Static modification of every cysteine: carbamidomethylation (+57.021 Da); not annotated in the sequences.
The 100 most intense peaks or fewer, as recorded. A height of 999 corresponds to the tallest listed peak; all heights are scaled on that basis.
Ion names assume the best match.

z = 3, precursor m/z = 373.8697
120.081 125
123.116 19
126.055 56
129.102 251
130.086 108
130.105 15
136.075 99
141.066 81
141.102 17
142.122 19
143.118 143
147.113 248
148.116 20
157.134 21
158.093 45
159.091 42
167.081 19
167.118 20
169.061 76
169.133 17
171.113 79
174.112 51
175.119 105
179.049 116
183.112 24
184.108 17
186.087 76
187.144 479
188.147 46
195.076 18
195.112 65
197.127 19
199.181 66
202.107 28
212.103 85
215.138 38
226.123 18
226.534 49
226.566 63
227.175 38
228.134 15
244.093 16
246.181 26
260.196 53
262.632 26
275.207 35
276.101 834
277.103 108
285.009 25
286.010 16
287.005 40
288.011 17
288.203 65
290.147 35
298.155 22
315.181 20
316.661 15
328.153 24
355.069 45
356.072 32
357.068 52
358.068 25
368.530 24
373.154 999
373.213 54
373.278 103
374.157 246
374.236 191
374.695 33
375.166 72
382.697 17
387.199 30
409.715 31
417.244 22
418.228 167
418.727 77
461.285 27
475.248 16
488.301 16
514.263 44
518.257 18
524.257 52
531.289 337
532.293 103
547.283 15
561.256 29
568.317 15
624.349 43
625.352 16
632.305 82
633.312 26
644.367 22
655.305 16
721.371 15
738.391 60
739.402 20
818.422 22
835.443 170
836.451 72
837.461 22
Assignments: 129.102 y1-H2O; 130.086 y1-NH3; 130.105 y1-H2O M+1; 136.075 immonium Y; 143.118 a2; 147.113 y1; 148.116 y1 M+1; 159.091 immonium W; 171.113 b2; 275.207 y2; 375.166 int(PNY); 409.715 y6-NH3^2; 418.228 y6^2; 418.727 y6^2 M+1; 461.285 y3; 475.248 y7^2; 624.349 y4; 625.352 y4 M+1; 721.371 y5-NH3; 738.391 y5; 818.422 y6-NH3; 835.443 y6; 836.451 y6 M+1; 837.461 y6 M+2
Matches:
- VANPNYWKK | near certain
Modifications: none
Calculated mass: 1118.5873 Da
Explained intensity: 24%
Cleavage: one end was not made by the enzyme
Order not fixed by the main ion series: V1-A2

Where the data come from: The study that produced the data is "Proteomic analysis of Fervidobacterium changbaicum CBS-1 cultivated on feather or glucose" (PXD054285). The specimen is from Fervidobacterium changbaicum. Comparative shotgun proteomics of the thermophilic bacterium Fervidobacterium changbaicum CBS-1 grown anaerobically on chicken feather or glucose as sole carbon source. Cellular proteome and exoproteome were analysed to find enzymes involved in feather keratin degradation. The sample: strain: CBS-1; genome: CP026721. Enzyme used for proteolysis: trypsin. The instrument was Orbitrap Exploris 480.